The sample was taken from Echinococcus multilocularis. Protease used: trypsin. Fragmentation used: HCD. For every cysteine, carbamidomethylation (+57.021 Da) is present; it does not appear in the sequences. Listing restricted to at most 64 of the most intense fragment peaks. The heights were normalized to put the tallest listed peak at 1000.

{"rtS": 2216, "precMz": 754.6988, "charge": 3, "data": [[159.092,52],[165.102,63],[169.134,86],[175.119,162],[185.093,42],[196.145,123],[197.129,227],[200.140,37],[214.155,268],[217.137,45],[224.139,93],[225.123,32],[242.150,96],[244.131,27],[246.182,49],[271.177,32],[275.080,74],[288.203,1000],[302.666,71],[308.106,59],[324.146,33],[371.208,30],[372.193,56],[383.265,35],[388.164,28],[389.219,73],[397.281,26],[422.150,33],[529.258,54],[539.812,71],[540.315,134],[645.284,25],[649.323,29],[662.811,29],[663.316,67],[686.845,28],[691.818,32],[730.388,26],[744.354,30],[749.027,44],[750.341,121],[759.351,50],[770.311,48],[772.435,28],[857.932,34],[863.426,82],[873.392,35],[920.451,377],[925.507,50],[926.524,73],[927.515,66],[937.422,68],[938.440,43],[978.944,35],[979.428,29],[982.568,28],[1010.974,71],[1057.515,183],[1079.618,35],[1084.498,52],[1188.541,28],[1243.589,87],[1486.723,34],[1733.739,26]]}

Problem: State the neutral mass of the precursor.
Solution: A neutral mass of 2261.075 Da follows from (m/z − 1.00728) × 3.

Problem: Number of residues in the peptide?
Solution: 18 residues in total.

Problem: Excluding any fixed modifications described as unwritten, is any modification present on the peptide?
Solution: None.

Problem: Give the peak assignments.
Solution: 159.09 -> imm W, 175.12 -> y1, 214.16 -> a2, 224.14 -> b2-18, 225.12 -> b2-17, 242.15 -> b2, 244.13 -> DK internal, 271.18 -> y2-17, 275.08 -> CN internal, 288.20 -> y2, 308.11 -> FC internal, 324.15 -> WH internal, 371.21 -> b3-18, 372.19 -> b3-17, 388.16 -> CNI internal, 389.22 -> b3, 422.15 -> FCN internal, 529.26 -> y9^2, 645.28 -> b5-18, 662.81 -> b10-18^2, 663.32 -> y5, 691.82 -> b11-17^2, 749.03 -> parent-17^3, 750.34 -> y6, 759.35 -> b6-17, 863.43 -> y7, 873.39 -> b7-18, 920.45 -> y8, 978.94 -> b16-18^2, 979.43 -> b16-17^2, 1010.97 -> y16^2, 1057.52 -> y9, 1188.54 -> b9-17, 1243.59 -> y10, 1486.72 -> y12

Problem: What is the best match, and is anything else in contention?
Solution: QLFCNIDKWHGLSMEDIR - confident, 99%

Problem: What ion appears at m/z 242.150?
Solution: The signal at m/z 242.150 is annotated b2: the first 2 residues (QL), charge 1+.